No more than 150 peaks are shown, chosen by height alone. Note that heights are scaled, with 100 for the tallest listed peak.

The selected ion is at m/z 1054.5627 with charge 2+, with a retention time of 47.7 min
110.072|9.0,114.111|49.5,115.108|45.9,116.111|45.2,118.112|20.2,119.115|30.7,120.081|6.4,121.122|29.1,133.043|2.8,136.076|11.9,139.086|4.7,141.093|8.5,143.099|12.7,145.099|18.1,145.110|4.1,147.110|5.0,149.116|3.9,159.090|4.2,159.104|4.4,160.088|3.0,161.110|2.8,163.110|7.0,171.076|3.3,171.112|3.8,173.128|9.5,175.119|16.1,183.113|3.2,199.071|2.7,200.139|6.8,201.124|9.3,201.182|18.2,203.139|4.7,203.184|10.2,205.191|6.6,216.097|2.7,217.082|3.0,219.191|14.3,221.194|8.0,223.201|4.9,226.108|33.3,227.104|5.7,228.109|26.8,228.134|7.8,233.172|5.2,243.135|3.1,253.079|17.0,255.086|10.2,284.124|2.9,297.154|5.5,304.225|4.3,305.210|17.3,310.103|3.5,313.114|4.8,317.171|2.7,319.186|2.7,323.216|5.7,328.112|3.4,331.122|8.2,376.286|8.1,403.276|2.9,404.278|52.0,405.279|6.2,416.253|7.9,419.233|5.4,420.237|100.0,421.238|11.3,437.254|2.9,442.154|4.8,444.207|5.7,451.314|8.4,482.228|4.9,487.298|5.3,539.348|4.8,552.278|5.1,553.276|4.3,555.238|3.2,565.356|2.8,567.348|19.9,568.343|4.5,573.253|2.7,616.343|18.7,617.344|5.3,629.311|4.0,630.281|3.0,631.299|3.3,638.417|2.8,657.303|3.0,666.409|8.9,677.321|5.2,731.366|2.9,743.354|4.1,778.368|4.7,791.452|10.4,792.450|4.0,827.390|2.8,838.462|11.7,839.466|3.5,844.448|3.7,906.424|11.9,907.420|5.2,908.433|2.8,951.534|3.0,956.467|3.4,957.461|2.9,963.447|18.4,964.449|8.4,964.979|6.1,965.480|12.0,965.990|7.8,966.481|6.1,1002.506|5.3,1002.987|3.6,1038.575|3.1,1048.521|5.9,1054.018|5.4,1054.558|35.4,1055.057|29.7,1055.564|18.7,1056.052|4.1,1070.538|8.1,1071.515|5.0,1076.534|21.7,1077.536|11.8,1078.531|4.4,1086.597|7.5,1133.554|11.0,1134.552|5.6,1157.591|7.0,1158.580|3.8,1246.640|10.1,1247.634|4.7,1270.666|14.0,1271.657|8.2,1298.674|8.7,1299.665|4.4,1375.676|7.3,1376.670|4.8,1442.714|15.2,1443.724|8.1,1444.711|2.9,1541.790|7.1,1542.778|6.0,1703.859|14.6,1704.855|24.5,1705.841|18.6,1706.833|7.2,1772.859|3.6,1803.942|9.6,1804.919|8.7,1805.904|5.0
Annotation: 175.119 (y1 +R) | 487.298 (y4 +QAL) | 616.343 (y5 +E) | 731.366 (y6 +D) | 844.448 (y7 +I) | 1070.538 (y9 +PE) | 1157.591 (y10 +S) | 1270.666 (y11 +L) | 1442.714 (y13 +GD) | 1541.790 (y14 +V) | 1704.855 (y15 +Y) | 404.278 (b1 +[+304.2054]-V) | 567.348 (b2 +Y) | 666.409 (b3 +V) | 838.462 (b5 +GD) | 951.534 (b6 +L) | 1038.575 (b7 +S) | 956.467 (y8-NH3) | 1246.640 (b9-H2O) | 376.286 (a1) | 539.348 (a2) | 638.417 (a3) | 1054.558 (precursor 2+) | 136.076 (immonium Y) | 114.111 (reporter) | 115.108 (reporter) | 116.111 (reporter) | 118.112 (reporter) | 119.115 (reporter) | 121.122 (reporter) | 405.279 (b1 isotope) | 617.344 (y5 isotope) | 839.466 (b5 isotope) | 1055.057 (precursor 2+ isotope) | 1055.564 (precursor 2+ 2nd isotope) | 1247.634 (b9-H2O isotope) | 1443.724 (y13 isotope)
Peptide call: [+304.2054]-VYVGDLSPEIDEQALR
ID confidence: 0.99
Precursor mass error: +0.2 ppm
Explained intensity: 40%
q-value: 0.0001
Protein's organism: Penaeus vannamei

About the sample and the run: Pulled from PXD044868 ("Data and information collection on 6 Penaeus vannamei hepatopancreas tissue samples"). This one is from Penaeus vannamei. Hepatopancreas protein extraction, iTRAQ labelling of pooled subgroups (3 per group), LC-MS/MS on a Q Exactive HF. Sample details: material: hepatopancreas; treatment: white spot syndrome virus infection; time: 12 h post infection. The protein sample was treated with trypsin for digestion. Note that the instrument was Q Exactive HF.